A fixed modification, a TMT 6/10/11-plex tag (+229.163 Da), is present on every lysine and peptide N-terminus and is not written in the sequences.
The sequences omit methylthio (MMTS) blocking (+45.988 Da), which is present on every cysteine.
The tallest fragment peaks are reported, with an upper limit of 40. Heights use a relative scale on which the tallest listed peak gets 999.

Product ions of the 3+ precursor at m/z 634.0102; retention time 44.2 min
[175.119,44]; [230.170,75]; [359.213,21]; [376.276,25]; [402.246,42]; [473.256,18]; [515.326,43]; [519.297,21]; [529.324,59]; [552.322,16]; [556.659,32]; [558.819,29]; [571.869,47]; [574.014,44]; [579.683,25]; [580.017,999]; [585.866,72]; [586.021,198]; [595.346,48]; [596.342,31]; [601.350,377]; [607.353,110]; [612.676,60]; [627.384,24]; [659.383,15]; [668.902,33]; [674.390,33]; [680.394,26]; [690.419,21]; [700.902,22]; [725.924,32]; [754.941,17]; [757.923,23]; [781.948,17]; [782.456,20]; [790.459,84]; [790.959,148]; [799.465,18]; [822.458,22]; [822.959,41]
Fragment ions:
175.119: y1 +R
402.246: y3 +NL
359.213: b1 +E
473.256: b2 +N
529.324: b5^2 +LNK
585.866: b6^2 +L
659.383: b7^2 +M[+15.9949]
700.902: b8-H3PO4^2
757.923: b9-H3PO4^2
601.350: precursor-H3PO4^3
612.676: precursor-CH4SO^3
230.170: tag ion
Top hit: ENLNKLM[+15.9949]T[+79.9663]NLR (high)
Theoretical neutral mass: 1899.0055 Da
Matched intensity: 27%
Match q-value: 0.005

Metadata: Biological source: Mus musculus. Recorded for this sample: strain: C57BL/6J; material: quadriceps muscle; extract: TiO2 phosphopeptide enrichment (acetyl-lysine flow-through); sex: male; mixed groups: young, aged, aged + Corylin, pooled reference. Cleaved with trypsin. Mass spectrometer: Orbitrap Fusion Lumos.